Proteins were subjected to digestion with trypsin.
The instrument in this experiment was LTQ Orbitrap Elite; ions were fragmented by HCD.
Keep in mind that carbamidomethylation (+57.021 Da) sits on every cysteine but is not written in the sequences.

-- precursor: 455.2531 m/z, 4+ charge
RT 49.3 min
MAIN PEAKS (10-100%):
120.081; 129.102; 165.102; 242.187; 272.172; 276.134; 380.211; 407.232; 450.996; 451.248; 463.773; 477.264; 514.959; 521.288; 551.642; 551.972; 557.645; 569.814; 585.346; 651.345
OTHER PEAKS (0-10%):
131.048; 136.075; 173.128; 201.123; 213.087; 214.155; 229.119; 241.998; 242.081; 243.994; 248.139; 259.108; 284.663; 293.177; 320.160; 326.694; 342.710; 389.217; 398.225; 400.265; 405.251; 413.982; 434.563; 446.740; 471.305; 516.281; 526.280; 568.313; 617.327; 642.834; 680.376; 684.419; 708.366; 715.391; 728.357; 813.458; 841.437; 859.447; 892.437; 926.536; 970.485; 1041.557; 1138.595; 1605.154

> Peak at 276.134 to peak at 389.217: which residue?
The two peaks differ by 113.083; this matches leucine or isoleucine (L/I), residue mass 113.084.

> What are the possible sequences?
FQIKYPDIEVNAKPR (confidence 99%)

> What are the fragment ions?
272.172 y2 +PR; 400.265 y3 +K; 471.305 y4 +A; 585.346 y5 +N; 293.177 y5^2; 684.419 y6 +V; 342.710 y6^2; 813.458 y7 +E; 407.232 y7^2; 926.536 y8 +I; 463.773 y8^2; 521.288 y9^2 +D; 569.814 y10^2 +P; 380.211 y10^3; 651.345 y11^2 +Y; 434.563 y11^3; 715.391 y12^2 +K; 477.264 y12^3; 514.959 y13^3 +I; 557.645 y14^3 +Q; 276.134 b2 +FQ; 389.217 b3 +I; 680.376 b5 +KY; 617.327 b10^2; 516.281 b13^3 +NAK; 568.313 y5-NH3; 284.663 y5-NH3^2; 398.225 y7-H2O^2; 642.834 y11-NH3^2; 259.108 b2-NH3; 248.139 a2; 450.996 parent-NH3^4; 201.123 int DI-CO; 213.087 int PD; 229.119 int DI; 242.187 int IK; 405.251 int IKY; 120.081 immonium F; 136.075 immonium Y; 451.248 parent-NH3^4+i

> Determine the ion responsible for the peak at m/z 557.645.
Ion y14^3 is the peak at m/z 557.645: the last 14 residues (QIKYPDIEVNAKPR), charge 3+.

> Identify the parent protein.
Pre-mRNA-splicing factor sap62 (sap62, Q9P7L8), residues 140 to 154.